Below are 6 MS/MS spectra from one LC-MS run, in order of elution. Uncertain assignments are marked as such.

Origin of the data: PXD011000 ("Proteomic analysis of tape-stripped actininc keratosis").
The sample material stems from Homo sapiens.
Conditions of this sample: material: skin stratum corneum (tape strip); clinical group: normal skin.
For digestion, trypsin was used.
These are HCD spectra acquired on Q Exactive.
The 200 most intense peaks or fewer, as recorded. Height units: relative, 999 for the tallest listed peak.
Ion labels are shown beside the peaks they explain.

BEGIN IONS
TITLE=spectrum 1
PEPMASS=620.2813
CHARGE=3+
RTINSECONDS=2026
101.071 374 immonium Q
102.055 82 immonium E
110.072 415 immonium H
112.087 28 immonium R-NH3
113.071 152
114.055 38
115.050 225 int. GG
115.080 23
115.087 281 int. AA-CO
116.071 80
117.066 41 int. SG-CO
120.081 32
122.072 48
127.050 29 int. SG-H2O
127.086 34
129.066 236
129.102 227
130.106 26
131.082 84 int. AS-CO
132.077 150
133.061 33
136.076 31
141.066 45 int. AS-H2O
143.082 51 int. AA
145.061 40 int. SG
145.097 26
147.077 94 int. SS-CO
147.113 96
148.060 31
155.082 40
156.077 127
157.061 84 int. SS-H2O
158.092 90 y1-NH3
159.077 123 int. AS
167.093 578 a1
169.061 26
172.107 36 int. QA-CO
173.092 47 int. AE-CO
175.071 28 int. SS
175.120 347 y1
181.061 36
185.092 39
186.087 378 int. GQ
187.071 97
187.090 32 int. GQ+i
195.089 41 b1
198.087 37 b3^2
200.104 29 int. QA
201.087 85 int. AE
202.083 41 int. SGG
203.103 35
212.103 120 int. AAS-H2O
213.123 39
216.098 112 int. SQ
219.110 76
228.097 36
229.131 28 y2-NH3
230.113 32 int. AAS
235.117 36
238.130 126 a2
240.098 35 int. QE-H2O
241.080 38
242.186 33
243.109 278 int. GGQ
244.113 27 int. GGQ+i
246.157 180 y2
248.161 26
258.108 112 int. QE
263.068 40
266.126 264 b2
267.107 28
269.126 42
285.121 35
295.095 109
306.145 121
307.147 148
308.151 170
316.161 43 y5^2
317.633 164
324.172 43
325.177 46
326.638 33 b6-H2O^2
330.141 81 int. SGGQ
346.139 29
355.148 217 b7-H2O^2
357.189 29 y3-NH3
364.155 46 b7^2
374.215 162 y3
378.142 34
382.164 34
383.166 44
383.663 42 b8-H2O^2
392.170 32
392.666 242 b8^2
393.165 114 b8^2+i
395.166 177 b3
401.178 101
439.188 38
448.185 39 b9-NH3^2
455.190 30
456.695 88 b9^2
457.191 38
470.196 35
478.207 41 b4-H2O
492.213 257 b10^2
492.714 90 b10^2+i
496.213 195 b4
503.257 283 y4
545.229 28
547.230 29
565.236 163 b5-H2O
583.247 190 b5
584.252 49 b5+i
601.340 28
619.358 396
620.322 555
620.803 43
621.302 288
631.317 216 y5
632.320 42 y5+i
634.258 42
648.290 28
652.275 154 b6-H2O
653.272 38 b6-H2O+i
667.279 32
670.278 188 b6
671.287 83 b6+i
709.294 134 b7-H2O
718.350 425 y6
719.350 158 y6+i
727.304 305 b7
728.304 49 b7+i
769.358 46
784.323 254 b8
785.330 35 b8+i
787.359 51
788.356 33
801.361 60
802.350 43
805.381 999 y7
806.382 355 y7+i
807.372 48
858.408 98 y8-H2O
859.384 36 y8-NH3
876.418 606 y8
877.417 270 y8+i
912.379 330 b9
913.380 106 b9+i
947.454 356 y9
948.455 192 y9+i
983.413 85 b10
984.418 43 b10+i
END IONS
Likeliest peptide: (cam)-HAETSSGGQAASSQEQAR 0.65 or H(cam)AETSSGGQAASSQEQAR 0.25
Too few site-determining ions to place the modification firmly.

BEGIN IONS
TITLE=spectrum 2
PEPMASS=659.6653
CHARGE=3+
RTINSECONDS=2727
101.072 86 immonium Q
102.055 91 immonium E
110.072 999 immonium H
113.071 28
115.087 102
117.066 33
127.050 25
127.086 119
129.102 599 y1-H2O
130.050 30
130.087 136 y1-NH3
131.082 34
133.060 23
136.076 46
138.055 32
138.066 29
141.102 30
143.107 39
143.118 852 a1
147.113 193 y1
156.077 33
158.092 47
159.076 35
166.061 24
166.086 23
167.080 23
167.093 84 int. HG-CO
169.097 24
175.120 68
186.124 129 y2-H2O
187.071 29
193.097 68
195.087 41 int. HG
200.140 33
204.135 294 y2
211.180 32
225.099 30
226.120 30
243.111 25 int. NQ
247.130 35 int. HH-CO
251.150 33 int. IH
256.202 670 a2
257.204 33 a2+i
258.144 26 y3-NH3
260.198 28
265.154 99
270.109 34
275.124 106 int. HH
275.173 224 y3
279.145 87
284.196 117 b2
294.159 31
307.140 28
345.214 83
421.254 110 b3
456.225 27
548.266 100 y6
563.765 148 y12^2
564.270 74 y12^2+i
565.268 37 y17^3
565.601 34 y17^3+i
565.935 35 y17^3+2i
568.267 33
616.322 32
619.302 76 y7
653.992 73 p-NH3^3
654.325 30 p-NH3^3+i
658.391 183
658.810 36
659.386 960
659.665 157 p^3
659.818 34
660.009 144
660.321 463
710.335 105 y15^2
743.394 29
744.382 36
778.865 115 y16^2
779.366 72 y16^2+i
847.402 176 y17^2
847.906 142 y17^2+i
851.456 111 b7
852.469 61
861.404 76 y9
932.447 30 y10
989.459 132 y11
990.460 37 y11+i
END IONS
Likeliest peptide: (cam)-LIHHGVHHGANQAGSEAGK 0.70

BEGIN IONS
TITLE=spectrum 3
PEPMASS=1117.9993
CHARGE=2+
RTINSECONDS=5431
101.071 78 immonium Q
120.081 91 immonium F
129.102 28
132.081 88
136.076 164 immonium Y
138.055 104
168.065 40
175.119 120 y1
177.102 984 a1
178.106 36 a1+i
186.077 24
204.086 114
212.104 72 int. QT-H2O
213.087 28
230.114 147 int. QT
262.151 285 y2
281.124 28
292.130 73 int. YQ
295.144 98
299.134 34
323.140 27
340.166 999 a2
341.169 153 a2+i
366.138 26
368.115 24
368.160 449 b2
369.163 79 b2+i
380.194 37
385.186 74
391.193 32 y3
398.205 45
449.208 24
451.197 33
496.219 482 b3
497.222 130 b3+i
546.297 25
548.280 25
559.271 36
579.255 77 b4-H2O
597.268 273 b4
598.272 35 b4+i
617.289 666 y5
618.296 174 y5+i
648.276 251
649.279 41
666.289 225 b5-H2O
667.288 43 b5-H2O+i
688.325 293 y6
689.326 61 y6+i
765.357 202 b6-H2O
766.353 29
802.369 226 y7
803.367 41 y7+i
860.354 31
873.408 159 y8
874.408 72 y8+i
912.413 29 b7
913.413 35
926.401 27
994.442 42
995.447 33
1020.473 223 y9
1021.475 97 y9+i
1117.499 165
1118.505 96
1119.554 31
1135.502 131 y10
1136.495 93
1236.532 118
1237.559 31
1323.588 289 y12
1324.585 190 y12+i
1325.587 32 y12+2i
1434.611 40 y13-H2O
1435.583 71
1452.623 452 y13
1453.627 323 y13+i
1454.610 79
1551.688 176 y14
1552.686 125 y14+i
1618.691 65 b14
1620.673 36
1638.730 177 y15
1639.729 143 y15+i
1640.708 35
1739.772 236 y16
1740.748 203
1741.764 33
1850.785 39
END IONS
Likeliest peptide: (cam)-FYQTSVESTDFANAPEESR 0.70

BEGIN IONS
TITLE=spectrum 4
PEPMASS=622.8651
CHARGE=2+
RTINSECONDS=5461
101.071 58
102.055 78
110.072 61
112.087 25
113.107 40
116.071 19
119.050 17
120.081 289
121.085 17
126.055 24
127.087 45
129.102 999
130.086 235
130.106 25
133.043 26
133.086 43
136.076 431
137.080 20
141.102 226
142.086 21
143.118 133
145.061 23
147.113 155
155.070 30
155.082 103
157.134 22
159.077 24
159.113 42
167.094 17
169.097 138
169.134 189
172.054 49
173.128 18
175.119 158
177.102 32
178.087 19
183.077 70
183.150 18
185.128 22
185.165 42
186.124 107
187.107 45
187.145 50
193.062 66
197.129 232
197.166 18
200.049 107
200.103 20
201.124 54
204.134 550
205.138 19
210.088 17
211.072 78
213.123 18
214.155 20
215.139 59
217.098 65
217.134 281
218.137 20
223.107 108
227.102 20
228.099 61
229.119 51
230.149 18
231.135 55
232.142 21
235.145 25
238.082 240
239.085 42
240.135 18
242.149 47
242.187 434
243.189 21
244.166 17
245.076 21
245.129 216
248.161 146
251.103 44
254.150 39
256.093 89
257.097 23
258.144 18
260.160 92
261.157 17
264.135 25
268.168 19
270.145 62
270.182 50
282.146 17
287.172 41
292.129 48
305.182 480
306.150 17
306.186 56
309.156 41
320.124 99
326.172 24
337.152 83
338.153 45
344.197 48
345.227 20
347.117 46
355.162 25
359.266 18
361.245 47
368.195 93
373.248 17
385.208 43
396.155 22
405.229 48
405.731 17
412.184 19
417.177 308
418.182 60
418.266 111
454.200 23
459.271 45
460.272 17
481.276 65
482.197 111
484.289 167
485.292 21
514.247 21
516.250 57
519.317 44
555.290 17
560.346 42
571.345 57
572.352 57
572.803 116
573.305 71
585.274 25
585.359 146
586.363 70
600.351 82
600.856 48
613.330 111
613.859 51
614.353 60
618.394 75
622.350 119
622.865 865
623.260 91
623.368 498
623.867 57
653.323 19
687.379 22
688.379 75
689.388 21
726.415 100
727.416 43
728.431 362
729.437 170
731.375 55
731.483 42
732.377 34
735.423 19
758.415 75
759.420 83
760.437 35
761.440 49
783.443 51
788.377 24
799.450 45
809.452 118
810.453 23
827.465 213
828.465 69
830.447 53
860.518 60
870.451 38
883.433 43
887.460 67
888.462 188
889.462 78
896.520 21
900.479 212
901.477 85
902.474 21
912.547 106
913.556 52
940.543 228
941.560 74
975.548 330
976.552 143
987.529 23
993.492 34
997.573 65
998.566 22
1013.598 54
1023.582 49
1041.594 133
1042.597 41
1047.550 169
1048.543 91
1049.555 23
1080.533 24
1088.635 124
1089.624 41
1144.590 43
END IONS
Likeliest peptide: no peptide assigned

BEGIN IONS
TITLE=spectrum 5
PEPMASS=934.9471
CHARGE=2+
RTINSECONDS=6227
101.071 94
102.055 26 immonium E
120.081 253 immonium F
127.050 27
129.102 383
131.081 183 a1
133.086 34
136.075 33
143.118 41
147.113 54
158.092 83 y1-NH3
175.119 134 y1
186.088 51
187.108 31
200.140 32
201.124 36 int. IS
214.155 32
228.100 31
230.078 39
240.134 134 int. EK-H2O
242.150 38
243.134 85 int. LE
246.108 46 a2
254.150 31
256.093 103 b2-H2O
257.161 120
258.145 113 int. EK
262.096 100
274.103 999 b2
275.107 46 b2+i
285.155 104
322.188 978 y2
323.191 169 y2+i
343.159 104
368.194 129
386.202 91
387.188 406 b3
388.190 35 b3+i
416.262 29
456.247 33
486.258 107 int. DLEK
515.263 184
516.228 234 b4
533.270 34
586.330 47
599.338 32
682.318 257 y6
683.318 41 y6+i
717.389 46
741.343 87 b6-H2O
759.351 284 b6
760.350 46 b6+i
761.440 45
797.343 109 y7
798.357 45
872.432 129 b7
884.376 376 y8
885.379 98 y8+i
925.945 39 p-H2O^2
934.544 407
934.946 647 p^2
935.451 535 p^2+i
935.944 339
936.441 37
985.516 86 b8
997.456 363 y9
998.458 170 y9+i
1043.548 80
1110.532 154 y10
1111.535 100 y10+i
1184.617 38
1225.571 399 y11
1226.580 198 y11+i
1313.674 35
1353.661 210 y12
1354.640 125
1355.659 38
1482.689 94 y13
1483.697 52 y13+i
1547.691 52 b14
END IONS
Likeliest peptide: (cam)-TDLEKDIISDTSGDFR 0.75

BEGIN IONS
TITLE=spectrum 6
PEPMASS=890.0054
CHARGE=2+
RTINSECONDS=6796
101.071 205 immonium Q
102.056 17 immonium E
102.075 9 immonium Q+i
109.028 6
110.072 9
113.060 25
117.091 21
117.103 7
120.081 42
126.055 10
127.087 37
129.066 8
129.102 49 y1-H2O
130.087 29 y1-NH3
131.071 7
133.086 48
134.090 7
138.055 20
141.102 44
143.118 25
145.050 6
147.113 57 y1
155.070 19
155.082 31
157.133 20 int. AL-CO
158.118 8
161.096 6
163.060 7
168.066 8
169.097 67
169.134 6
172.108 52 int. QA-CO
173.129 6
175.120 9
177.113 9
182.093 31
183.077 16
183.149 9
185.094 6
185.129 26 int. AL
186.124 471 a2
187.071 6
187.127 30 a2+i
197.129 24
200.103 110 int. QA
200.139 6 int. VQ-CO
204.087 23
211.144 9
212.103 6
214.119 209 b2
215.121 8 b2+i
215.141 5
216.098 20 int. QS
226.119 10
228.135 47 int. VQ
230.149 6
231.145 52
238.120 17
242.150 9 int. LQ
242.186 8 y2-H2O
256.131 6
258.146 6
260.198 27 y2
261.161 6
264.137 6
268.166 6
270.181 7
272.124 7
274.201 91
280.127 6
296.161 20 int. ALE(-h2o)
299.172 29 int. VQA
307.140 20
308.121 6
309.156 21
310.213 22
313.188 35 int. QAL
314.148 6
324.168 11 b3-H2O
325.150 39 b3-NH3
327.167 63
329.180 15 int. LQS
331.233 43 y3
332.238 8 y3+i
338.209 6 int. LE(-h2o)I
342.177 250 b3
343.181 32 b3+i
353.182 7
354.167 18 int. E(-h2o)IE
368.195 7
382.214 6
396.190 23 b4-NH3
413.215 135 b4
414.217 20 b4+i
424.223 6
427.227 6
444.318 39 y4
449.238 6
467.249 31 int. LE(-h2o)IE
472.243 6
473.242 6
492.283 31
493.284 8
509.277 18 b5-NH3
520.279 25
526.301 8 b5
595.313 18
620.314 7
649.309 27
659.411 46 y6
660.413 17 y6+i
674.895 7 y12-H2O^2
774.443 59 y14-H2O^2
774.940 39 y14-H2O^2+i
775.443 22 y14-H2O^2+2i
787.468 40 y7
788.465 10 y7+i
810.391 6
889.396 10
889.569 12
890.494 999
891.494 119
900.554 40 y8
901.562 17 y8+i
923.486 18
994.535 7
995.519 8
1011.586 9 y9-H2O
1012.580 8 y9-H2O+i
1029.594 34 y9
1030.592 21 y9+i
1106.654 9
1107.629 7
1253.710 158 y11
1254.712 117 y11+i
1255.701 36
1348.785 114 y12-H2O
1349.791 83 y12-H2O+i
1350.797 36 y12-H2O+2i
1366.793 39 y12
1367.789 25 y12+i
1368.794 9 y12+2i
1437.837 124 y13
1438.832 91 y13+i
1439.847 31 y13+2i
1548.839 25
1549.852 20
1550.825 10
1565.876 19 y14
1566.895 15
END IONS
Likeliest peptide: NVQALE(-h2o)IELQSQLALK 0.80